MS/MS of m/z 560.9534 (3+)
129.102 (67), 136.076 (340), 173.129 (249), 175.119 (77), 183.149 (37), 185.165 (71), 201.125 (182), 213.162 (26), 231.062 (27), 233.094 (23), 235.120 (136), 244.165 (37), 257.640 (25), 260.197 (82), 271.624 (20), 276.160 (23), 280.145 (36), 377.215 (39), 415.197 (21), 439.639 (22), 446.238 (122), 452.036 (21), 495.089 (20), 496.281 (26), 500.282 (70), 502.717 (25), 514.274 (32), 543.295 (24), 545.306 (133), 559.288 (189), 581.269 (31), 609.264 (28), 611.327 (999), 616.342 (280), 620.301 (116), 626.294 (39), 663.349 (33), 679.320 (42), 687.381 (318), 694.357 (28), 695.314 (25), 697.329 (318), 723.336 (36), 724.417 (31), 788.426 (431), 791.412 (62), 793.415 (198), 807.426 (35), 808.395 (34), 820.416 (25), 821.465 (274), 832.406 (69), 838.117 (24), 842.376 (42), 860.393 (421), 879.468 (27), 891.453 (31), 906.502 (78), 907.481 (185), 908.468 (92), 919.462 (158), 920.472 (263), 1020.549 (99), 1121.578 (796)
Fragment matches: 175.12 (y1 +R) | 377.22 (y3 +TT) | 514.27 (y4 +H) | 257.64 (y4^2) | 611.33 (y5 +P) | 724.42 (y6 +I) | 821.47 (y7 +P) | 235.12 (b2 +HP) | 626.29 (b5 +DLY) | 697.33 (b6 +A) | 860.39 (b7 +Y) | 679.32 (b6-18) | 842.38 (b7-18) | 723.34 (int. PDLYAY) | 136.08 (immonium Y)
Candidate sequences:
1) HPDLYAYPIPHTTR, 0.99
Molecular formula: C78H113N21O21
Matched intensity: 36%
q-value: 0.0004
Protein match: Peripheral plasma membrane protein CASK isoform X1 (LOC113496573, A0A7E5VTH3)
Observed mass: 1679.838 Da
Order not shown by the fragments: H1-P2, D3-Y5

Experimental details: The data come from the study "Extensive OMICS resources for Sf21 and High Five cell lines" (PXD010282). The study's record names Spodoptera frugiperda and Trichoplusia ni. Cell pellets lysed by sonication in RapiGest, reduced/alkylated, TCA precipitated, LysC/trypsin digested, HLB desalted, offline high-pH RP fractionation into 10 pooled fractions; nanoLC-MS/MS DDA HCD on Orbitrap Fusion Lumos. The protease used was trypsin. Where isotope peaks gave a fragment's charge, it was converted to its singly charged m/z.